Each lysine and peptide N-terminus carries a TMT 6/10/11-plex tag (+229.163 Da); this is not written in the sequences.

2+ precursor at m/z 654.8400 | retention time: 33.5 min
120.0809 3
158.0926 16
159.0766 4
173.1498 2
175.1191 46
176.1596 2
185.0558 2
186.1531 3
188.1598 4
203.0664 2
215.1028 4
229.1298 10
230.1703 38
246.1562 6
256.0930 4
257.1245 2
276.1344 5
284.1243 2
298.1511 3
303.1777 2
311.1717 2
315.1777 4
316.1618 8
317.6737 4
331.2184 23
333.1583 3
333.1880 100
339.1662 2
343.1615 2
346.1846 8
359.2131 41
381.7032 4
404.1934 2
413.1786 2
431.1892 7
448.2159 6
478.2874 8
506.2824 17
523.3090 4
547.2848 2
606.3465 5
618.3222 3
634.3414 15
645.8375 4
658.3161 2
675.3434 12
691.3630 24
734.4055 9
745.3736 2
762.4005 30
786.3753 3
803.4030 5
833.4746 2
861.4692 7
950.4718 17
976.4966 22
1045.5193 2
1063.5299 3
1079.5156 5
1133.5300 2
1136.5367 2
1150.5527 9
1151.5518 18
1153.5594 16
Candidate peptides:
1) EFQGAVDSAR - confident
Mods: only the fixed ones
Elemental formula: C53[13C]4H90N15[15N]O19
Mass error: -1.4 ppm
Explained intensity: 84%
Species: Drosophila melanogaster
Measured neutral mass: 1307.665 Da
Assigned peaks: 333.1880 -> y3 | 175.1191 -> y1 | 359.2131 -> b1 | 230.1703 -> intact tag | 762.4005 -> b5 | 691.3630 -> b4 | 331.2184 -> a1 | 976.4966 -> b7 | 950.4718 -> y9 | 506.2824 -> b2 | 158.0926 -> y1-NH3 | 634.3414 -> b3 | 675.3434 -> y7 | 229.1298 -> y2-NH3 | 734.4055 -> a5 | 316.1618 -> y3-NH3 | 478.2874 -> a2 | 861.4692 -> b6 | 431.1892 -> y4-NH3 | 246.1562 -> y2 | 448.2159 -> y4 | 803.4030 -> y8 | 606.3465 -> a3 | 276.1344 -> int FQ | 159.0766 -> int SA | 645.8375 -> parent-H2O^2 | 315.1777 -> y3-H2O | 215.1028 -> int VD | 1063.5299 -> b8 | 120.0809 -> imm. F | 333.1583 -> int FQG | 786.3753 -> y8-NH3 | 618.3222 -> y6 | 404.1934 -> int FQGA | 547.2848 -> y5 | 745.3736 -> b5-NH3 | 833.4746 -> a6 | 257.1245 -> int QGA | 203.0664 -> int DS | 185.0558 -> int DS-H2O | 1045.5193 -> b8-H2O | 343.1615 -> int GAVD | 658.3161 -> y7-NH3

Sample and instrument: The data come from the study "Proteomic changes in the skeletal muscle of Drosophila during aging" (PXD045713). The sample was sourced from Drosophila melanogaster. The sample: run type: fraction series; strain: w1118; material: thorax (skeletal muscle), male; mixed conditions: age 1 week and 8 weeks; fraction: 4. Protein cleavage by trypsin. The mass spectrometer used was Orbitrap Fusion, with HCD as the fragmentation method.